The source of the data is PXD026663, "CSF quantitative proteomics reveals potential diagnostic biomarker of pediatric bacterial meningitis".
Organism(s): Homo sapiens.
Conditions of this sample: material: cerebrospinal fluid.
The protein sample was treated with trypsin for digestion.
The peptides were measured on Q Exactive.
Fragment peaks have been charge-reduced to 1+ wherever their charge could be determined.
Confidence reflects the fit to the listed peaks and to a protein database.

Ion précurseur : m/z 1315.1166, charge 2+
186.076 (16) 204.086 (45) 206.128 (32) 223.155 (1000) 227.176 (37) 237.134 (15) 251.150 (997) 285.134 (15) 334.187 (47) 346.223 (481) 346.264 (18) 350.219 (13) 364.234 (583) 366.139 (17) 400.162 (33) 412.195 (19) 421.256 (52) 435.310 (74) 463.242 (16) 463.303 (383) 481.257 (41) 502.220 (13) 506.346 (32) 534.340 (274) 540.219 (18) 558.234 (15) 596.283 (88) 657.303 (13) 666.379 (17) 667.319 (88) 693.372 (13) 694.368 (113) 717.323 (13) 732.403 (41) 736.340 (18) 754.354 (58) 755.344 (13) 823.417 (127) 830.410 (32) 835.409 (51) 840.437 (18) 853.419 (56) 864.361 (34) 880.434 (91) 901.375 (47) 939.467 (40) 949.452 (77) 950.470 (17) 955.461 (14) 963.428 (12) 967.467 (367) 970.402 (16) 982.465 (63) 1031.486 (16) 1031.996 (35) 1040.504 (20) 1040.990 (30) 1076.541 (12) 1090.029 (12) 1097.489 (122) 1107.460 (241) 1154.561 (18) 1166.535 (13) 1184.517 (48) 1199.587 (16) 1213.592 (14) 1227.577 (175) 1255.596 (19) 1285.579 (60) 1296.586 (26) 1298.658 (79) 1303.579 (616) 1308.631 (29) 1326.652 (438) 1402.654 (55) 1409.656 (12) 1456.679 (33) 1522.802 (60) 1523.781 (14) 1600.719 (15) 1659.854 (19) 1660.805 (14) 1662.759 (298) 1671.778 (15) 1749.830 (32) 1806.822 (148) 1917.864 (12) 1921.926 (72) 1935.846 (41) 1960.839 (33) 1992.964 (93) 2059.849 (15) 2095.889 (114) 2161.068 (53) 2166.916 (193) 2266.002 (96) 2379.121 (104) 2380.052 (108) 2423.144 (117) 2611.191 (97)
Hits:
  HIIVAC[Carbamidomethyl]EGSPYVPVHFDASVEDST | 0.99
Modifications: carbamidomethylation on C6 | Theoretical neutral mass: 2628.2166 Da | Share of listed intensity explained: 84% | From protein: Ribonuclease pancreatic (RNASE1, P07998) | Position in protein: 133-156 | Taxon: Homo sapiens | Neutral mass: 2628.219 Da
Matched peaks:
223.16	a2+
251.15	b2+
1303.58	y12+
364.23	b3+
346.22	b3-H2O+
1326.65	b12+
463.30	b4+
967.47	b9+
1662.76	y15+
534.34	b5+
1107.46	y10+
2166.92	y20+
1227.58	b11+
1806.82	y17+
823.42	b7+
2423.14	b22+
2095.89	y19+
694.37	b6+
2266.00	y21+
1992.96	b18+
880.43	b8+
596.28	PVHFD internal
667.32	PVHFDA internal
1298.66	a12+
949.45	b9-H2O+
435.31	a4+
1921.93	b17+
1285.58	y12-H2O+
1402.65	y13+
2161.07	b20-H2O+
334.19	PVH internal
481.26	PVHF internal
1935.85	y18+
939.47	a9+
227.18	II internal
1032.00	b19-H2O++ isotope
400.16	HFD internal
506.35	a5+
830.41	b15++
1308.63	b12-H2O+
1040.50	b19++
1659.85	b15+
1255.60	b23++
1154.56	b21++
666.38	a6+
970.40	y9+
1031.49	b19-H2O++
1199.59	a11+
237.13	VH internal
285.13	HF internal
693.37	PYVPVH internal
1090.03	b20++
1917.86	y18-H2O+